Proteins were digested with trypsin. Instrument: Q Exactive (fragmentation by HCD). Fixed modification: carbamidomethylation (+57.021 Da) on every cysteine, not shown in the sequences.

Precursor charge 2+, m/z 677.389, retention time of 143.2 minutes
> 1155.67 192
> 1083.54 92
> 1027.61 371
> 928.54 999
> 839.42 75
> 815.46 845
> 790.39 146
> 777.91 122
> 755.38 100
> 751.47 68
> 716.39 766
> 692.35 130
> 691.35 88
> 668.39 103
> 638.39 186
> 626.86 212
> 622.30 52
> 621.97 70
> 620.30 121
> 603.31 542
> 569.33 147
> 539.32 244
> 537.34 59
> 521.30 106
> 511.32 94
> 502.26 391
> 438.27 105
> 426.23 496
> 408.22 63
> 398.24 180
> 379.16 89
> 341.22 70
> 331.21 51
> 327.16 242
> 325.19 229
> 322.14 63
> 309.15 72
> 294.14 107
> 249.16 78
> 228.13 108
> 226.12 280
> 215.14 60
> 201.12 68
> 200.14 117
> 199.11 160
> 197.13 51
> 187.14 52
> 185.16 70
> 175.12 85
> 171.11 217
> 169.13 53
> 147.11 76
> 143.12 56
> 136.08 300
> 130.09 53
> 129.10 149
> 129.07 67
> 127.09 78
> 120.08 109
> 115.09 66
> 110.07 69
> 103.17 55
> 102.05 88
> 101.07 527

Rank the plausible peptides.
TPQVLVLTPTRE - 99%

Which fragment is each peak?
928.54 [y8]; 815.46 [y7]; 716.39 [y6]; 603.31 [y5]; 101.07 [imm(Q)]; 426.23 [b4]; 502.26 [y4]; 1027.61 [y9]; 226.12 [internal-PQ]; 539.32 [b5]; 327.16 [b3]; 325.19 [internal-PQV]; 171.11 [a2]; 626.86 [y11²⁺]; 1155.67 [y10]; 638.39 [b6]; 398.24 [a4]; 199.11 [b2]; 569.33 [y10-H2O²⁺]; 200.14 [internal-QV-CO]; 228.13 [internal-QV]; 521.30 [b5-H2O]; 438.27 [internal-PQVL]; 511.32 [a5]; 102.05 [imm(E)]; 309.15 [b3-H2O]; 341.22 [internal-QVL]; 751.47 [b7]; 408.22 [b4-H2O]; 215.14 [internal-LT]; 537.34 [internal-PQVLV]; 187.14 [internal-LT-CO]; 197.13 [internal-LT-H2O]